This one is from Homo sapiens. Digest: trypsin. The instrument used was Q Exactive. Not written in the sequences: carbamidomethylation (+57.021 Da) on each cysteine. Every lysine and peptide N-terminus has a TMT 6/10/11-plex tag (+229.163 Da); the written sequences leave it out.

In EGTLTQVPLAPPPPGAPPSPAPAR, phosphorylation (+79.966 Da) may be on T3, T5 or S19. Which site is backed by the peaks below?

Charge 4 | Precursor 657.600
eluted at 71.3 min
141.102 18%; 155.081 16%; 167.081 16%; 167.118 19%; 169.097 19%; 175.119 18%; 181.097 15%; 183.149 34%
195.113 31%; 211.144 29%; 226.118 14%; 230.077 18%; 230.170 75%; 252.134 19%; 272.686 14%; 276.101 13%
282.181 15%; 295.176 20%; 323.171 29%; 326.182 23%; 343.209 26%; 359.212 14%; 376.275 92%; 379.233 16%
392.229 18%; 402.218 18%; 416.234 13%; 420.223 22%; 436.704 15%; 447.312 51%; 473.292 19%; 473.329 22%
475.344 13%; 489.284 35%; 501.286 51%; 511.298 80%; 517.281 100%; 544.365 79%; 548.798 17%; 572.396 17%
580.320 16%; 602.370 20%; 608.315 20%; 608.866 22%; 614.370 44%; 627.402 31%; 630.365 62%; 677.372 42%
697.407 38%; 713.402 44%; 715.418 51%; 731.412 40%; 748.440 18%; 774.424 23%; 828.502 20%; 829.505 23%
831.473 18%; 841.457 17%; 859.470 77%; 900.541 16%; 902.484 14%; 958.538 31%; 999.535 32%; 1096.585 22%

ion(s): b5 at 731.412, b6 at 859.470 and b7 at 958.538 | fits: S19 | does not fit: T5. When tested against b3 at 517.281, b4 at 630.365 and b6 at 859.470, the placement at S19 holds and the placement at T3 does not. S19 carries the modification: EGTLTQVPLAPPPPGAPPS(+79.97)PAPAR.

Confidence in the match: confident, 99%
Ions assigned: [(175.119, "y1"), (226.118, "internal PGA"), (230.170, "whole tag"), (252.134, "internal PPG"), (282.181, "internal PLA"), (323.171, "internal PPGA"), (326.182, "y3-17"), (343.209, "y3"), (359.212, "b1"), (379.233, "internal PLAP"), (416.234, "b2"), (420.223, "internal PPPGA"), (436.704, "y8^2"), (489.284, "a3"), (511.298, "y5"), (517.281, "b3"), (548.798, "y12-98^2"), (580.320, "y6-98"), (602.370, "a4"), (630.365, "b4"), (677.372, "y7-98"), (713.402, "b5-18"), (731.412, "b5"), (774.424, "y8-98"), (831.473, "a6"), (841.457, "b6-18"), (859.470, "b6"), (902.484, "y10-98"), (958.538, "b7"), (999.535, "y11-98"), (1096.585, "y12-98")]